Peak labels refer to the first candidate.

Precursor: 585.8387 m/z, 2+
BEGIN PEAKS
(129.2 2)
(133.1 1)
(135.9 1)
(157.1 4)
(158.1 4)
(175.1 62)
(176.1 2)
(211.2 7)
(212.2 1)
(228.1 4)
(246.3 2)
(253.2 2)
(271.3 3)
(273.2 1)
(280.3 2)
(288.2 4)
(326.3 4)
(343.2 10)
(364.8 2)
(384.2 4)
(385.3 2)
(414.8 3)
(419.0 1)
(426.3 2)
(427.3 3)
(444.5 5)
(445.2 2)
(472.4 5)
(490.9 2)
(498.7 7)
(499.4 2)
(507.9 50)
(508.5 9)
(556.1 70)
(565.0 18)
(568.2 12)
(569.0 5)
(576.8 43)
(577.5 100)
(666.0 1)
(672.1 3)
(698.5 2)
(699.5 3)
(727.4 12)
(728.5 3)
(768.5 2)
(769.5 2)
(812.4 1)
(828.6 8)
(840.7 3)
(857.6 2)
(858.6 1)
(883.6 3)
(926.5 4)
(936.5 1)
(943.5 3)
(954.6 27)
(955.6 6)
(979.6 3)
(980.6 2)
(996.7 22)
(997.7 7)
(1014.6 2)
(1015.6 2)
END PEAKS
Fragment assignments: y1 (175.1) | y3 (444.5) | y7 (828.6) | y7++ (414.8) | y8 (943.5) | y8++ (472.4) | b2 (228.1) | b3 (343.2) | b7 (727.4) | b8 (840.7) | b9 (996.7) | y1-H2O (157.1) | y1-NH3 (158.1) | y3-NH3 (427.3) | y8-NH3 (926.5) | b2-NH3 (211.2) | b3-NH3 (326.3) | b9-NH3 (979.6) | a7 (699.5) | prec-H2O++ (576.8) | b7 isotope (728.5) | b9-NH3 isotope (980.6) | b9 isotope (997.7)
Ranked matches:
- ARDLAAELRR, probability 0.95
Mods: none; Monoisotopic mass: 1169.6629 Da; Explained intensity: 38%; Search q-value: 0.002; Protein's organism: Mycolicibacterium smegmatis

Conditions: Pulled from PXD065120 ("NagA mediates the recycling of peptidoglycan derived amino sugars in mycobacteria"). The specimen is from Mycolicibacterium smegmatis. Experimental condition: material: whole cells; medium: Middlebrook 7H9; time: mid-exponential phase (OD600 0.8); genotype: wild type. Protease for the digest: trypsin. The instrument used was Orbitrap Fusion. MS2 resolution: low (0.5 m/z tolerance).